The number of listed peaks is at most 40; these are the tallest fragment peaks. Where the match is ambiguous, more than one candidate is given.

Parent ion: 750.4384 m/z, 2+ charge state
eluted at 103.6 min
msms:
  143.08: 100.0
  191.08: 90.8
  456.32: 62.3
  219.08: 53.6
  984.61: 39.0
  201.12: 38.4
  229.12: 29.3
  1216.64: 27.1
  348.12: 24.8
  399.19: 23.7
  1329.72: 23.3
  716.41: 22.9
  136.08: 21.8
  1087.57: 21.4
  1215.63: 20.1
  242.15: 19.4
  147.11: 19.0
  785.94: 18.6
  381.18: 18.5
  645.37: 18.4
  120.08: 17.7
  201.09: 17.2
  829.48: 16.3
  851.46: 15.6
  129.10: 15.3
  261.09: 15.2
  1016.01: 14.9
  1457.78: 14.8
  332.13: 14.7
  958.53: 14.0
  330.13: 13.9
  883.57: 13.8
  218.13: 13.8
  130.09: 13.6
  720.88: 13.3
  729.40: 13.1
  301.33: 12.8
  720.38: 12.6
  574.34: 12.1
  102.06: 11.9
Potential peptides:
1) DLSTVTSLQVPVLK, probable, 90%
Molecular formula: C67H118N16O22
Theoretical neutral mass: 1498.8607 Da
Fragment annotation: y1+ at 147.11, y4+ at 456.32, y8+ at 883.57, y9+ at 984.61, b2+ at 229.12, y1-H2O+ at 129.10, y1-NH3+ at 130.09, b4-H2O+ at 399.19, a2+ at 201.12

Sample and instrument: Source organism: Mus musculus. Sample conditions: strain: C57BL/10J; extract: SDS lysate, MED FASP LysC and trypsin digest. For digestion, trypsin was used. Fragmentation was carried out by HCD, with Q Exactive HF as the instrument.